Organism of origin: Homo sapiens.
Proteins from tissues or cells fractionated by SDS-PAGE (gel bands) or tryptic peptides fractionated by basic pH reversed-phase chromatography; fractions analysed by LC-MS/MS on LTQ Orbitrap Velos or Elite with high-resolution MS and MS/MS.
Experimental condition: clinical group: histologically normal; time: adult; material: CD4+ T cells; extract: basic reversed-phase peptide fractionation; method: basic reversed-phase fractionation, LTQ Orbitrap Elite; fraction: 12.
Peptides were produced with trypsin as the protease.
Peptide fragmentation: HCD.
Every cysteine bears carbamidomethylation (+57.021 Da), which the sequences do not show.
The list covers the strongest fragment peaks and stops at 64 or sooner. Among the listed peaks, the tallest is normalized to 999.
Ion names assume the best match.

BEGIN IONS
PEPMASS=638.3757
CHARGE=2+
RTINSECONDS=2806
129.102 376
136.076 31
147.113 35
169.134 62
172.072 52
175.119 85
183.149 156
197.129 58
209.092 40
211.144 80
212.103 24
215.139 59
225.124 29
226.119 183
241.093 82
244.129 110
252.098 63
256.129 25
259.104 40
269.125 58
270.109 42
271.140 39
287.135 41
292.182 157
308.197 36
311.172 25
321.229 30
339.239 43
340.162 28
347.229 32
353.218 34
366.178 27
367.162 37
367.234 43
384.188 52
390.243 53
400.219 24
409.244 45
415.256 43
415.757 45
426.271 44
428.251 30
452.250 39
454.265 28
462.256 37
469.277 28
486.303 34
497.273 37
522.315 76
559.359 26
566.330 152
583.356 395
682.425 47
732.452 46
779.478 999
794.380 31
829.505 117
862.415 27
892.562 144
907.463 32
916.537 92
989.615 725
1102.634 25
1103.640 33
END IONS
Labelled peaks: internal PV-CO = 169.13, y1+ = 175.12, internal PL-CO = 183.15, internal PV = 197.13, internal PL = 211.14, internal TL = 215.14, b2-H2O+ = 269.13, b2-NH3+ = 270.11, b2+ = 287.14, y5++ = 292.18, internal PLP = 308.20, internal KPL = 339.24, b3-H2O+ = 366.18, b3-NH3+ = 367.16, b3+ = 384.19, y7++ = 390.24, internal PPTL = 409.24, y4-NH3+ = 469.28, y4+ = 486.30, b4+ = 497.27, y10++ = 559.36, y5-NH3+ = 566.33, y5+ = 583.36, y6+ = 682.43, y7+ = 779.48, y8+ = 892.56, y9+ = 989.62
Best hit: [Carbamyl]-DKPLPVPPTLR, 0.99
Share of listed intensity explained: 64%
Cleavages seen: 8 of 10
Taxon: Homo sapiens
Residues the ladder does not order: P8-L10